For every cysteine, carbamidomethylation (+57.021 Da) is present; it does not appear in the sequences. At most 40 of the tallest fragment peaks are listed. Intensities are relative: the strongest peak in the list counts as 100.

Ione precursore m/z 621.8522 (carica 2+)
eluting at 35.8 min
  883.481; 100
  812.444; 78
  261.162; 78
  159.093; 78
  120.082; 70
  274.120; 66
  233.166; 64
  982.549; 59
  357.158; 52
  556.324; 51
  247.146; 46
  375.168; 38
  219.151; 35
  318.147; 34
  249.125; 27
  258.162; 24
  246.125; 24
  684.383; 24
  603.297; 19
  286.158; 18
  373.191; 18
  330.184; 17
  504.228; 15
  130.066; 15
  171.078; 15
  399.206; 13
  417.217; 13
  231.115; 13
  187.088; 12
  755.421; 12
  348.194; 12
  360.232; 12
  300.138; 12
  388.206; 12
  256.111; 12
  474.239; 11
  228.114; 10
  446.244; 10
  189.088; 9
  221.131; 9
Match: LFVAGAQPQVGR
Probability correct: 99%
Modifications: none
Elemental formula: C56H91N17O15
Cleavages seen: 6 of 11
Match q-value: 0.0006
Protein match: Fatty acid synthase (LOC113498344, A0A7E5W0P0)
Species: Trichoplusia ni
Residues whose order the peaks leave open: L1-F2, P8-R12
Explained peaks: 883.481 = y9, 812.444 = y8, 261.162 = b2, 120.082 = imm F, 233.166 = a2, 982.549 = y10, 556.324 = y5, 247.146 = internal FV, 219.151 = internal FV-CO, 684.383 = y6, 755.421 = y7, 360.232 = b3

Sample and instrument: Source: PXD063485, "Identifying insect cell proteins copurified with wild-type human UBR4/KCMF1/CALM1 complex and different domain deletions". Biological source: Trichoplusia ni. The sample: strain: High Five cells; material: purified recombinant human UBR4/KCMF1/CALM1 complex with copurified insect proteins; extract: HisTrap affinity and size-exclusion purification. The peptides come from proteins digested with trypsin. Precursors were fragmented using HCD; instrument: Orbitrap Exploris 480.